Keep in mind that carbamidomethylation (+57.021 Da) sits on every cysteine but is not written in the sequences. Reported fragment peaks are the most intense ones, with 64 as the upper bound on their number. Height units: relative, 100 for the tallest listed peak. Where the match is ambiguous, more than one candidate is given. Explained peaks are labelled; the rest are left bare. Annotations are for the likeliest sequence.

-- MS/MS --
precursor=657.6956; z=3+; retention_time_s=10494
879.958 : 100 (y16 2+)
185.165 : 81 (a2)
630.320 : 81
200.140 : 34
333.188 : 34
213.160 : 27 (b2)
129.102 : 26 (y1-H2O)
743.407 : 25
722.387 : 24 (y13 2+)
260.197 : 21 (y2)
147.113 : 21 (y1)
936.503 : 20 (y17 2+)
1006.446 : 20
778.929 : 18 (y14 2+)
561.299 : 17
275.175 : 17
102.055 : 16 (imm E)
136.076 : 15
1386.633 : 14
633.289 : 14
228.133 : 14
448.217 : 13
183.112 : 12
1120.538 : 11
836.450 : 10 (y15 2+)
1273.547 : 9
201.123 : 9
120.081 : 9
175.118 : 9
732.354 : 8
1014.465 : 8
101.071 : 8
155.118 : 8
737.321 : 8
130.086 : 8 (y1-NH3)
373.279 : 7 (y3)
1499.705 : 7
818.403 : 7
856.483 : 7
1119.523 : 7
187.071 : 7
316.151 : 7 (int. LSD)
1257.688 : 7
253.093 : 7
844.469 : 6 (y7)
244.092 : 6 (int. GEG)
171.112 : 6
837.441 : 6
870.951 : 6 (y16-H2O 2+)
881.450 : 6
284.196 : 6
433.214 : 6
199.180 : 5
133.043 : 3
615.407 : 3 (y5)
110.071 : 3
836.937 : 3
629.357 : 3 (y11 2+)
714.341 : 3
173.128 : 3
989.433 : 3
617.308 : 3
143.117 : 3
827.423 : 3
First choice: VLSDLGEGEKVNDEIIIK
Match confidence: 99%
Lower-ranked matches: none
Formula: C86H147N21O31 | Mass error: +3.9 ppm | Intensity explained: 45% | Bond coverage: 11 of 17 | Organism: Homo sapiens

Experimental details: The analysed material came from Homo sapiens. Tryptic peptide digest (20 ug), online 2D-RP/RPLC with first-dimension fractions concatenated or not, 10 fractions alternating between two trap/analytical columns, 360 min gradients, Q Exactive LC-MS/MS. Experimental condition: fraction: 03. Fragmentation technique: HCD.